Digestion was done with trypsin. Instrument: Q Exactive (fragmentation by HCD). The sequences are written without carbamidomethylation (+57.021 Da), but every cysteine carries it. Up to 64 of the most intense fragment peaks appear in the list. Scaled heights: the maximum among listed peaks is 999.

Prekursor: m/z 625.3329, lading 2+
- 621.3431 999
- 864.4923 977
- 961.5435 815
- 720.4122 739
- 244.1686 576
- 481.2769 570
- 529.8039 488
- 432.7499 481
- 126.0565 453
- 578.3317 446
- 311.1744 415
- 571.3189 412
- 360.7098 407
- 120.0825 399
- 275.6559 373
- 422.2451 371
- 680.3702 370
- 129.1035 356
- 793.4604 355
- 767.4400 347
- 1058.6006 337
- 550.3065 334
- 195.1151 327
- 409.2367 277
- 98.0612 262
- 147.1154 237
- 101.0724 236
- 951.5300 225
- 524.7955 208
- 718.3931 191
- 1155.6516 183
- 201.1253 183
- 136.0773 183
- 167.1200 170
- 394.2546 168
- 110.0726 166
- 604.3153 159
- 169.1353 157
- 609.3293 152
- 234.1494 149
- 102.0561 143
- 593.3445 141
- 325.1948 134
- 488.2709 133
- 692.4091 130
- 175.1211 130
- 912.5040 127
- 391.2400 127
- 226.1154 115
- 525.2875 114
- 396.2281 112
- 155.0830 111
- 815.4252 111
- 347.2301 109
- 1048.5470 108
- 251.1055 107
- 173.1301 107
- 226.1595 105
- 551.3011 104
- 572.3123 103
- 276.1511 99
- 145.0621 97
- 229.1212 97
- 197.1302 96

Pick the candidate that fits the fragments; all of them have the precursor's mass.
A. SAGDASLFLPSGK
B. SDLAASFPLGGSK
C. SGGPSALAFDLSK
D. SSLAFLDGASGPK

Candidate C.

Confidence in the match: confident
Fragment matches: 120.0825 immonium F; 129.1035 y1-18; 145.0621 b2; 147.1154 y1; 234.1494 y2; 347.2301 y3; 432.7499 y8^2; 524.7955 y10^2; 609.3293 y5; 680.3702 y6; 793.4604 y7; 864.4923 y8; 951.5300 y9